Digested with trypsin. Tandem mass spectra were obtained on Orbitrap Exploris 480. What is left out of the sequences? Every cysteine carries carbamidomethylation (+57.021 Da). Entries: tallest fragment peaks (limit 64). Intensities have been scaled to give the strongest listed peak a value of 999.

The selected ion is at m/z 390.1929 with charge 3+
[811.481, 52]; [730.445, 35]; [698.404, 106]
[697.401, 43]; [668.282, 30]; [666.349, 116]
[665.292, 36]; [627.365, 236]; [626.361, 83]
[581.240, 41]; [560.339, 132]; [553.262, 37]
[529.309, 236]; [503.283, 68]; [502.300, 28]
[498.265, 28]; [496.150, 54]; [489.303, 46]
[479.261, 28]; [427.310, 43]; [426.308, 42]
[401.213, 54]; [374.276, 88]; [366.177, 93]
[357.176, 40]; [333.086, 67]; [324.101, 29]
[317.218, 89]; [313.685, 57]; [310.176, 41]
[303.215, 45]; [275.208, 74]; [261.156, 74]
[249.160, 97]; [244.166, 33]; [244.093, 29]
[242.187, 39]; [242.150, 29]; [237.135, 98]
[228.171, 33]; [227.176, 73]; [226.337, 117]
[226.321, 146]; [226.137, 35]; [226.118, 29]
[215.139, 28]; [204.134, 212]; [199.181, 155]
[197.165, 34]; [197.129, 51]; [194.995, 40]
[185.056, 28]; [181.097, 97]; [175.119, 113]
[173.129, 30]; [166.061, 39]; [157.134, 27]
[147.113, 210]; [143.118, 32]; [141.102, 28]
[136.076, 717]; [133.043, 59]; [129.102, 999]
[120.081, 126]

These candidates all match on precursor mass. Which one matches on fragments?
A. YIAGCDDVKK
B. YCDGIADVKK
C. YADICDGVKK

B, peptide YCDGIADVKK. b and y ions that find a matching peak: 4 for A, 8 for B and 3 for C.

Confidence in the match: high
Explained peaks:
129.102  y1-H2O
133.043  immonium C(cam)
136.076  immonium Y
147.113  y1
242.150  internal GIA
275.208  y2
324.101  b2
333.086  internal CDG
357.176  internal DGIA
374.276  y3
489.303  y4
496.150  b4
560.339  y5
730.445  y7